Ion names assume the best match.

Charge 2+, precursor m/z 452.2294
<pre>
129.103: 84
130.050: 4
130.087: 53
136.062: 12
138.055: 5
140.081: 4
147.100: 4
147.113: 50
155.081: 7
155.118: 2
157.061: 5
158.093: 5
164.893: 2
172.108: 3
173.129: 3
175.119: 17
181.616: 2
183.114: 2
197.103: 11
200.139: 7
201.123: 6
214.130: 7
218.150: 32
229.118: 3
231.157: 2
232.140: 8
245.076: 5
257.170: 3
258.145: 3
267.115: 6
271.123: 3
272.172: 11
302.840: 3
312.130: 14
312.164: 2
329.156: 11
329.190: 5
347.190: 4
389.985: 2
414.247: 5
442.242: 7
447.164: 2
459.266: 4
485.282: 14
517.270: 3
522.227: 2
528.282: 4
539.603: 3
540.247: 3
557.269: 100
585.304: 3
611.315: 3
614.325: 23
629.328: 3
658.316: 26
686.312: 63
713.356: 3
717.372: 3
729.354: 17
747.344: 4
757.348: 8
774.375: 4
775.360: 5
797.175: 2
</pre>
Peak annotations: y1-H2O+ (129.10); y1-NH3+ (130.09); y1+ (147.11); b2-NH3+ (197.10); y2-H2O+ (200.14); y2-NH3+ (201.12); b2+ (214.13); y2+ (218.15); internal DL (229.12); internal DE (245.08); b3-NH3+ (312.13); b3+ (329.16); y3+ (347.19); a4+ (414.25); b4+ (442.24); b5-NH3+ (540.25); b5+ (557.27); a6+ (658.32); b6+ (686.31); a7+ (729.35); b7+ (757.35)
Putative peptide: GRDLDEAK
Probability correct: 99%
Chemical formula: C36H62N12O15
Matched intensity: 71%
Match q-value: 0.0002
From protein: ATP synthase epsilon chain (atpC, B4F0E8)
Measured neutral mass: 902.444 Da

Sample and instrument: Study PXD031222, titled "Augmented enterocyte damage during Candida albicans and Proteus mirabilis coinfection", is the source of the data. The study covers Candida albicans and Proteus mirabilis HI4320. Recorded for this sample: strain: HI4320; medium: KBM cell culture medium; treatment: none (unconditioned medium); time: 5 h. The protease here was trypsin. Data were collected on Q Exactive HF.